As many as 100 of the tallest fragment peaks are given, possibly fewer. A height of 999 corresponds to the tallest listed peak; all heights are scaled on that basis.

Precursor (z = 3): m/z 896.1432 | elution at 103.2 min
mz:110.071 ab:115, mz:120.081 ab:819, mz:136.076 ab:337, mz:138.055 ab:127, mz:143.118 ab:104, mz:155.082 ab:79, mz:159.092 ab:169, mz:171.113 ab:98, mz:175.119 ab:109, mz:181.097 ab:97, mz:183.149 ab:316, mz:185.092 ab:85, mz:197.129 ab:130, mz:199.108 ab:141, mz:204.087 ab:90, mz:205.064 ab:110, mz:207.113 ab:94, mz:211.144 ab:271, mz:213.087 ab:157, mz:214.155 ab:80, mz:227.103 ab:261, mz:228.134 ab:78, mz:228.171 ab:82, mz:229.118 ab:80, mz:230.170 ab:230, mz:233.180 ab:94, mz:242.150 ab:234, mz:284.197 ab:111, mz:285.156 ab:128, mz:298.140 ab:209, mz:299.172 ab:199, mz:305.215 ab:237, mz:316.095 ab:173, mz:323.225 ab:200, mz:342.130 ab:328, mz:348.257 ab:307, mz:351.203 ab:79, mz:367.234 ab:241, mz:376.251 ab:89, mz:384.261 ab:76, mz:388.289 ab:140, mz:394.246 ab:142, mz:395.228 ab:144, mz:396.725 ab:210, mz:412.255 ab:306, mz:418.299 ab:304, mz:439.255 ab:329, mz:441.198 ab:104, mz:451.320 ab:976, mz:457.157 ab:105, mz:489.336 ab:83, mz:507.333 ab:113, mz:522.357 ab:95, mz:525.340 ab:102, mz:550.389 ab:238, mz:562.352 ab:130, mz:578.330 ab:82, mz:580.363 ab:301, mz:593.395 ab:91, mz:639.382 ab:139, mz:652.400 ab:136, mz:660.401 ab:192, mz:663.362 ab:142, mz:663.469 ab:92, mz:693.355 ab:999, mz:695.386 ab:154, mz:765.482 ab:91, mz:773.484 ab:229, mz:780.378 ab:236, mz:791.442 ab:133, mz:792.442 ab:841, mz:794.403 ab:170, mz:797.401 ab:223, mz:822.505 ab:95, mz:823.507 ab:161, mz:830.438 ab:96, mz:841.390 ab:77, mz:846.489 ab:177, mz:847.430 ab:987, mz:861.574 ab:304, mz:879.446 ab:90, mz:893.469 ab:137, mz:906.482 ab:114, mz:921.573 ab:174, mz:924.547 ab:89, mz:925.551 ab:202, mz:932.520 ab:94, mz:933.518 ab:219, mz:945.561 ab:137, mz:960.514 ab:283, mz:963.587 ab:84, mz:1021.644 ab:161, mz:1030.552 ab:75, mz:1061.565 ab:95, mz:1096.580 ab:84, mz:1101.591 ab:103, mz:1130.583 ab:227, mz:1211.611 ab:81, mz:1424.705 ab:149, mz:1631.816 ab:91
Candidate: QLGIIPLLDPEDVFTENPDEK[TMTpro], probability 99%
Modified residues: a TMTpro tag on K21 | Chemical formula: C115[13C]7H193N25[15N]2O40 | Mass error: +0.1 ppm | Matched intensity: 32% | Bonds covered: 10 of 20
Fragment assignments:
* 120.081 = immonium F
* 214.155 = a2
* 242.150 = b2
* 284.197 = int LGI
* 299.172 = b3
* 305.215 = tag ion
* 342.130 = int DPE
* 384.261 = a4
* 394.246 = b4-H2O
* 395.228 = b4-NH3
* 396.725 = y4++
* 412.255 = b4
* 439.255 = int PLLD
* 441.198 = int PEDV
* 451.320 = y1
* 457.157 = int DPED
* 507.333 = b5-H2O
* 525.340 = b5
* 562.352 = y2-H2O
* 580.363 = y2
* 695.386 = y3
* 792.442 = y4
* 906.482 = y5
* 963.587 = b9

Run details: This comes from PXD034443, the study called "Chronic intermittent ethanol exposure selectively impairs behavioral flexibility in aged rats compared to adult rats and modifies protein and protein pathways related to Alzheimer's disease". The sample was sourced from Rattus norvegicus. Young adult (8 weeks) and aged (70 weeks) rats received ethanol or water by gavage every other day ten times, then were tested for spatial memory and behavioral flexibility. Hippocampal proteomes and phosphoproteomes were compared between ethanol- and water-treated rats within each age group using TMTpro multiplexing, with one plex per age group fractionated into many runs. Recorded for this sample: material: hippocampus; time: young adult (8 weeks old at start); tmt mix: ethanol gavage and water gavage rats; fraction: 18. The digesting enzyme was trypsin. The data come from Q Exactive HF.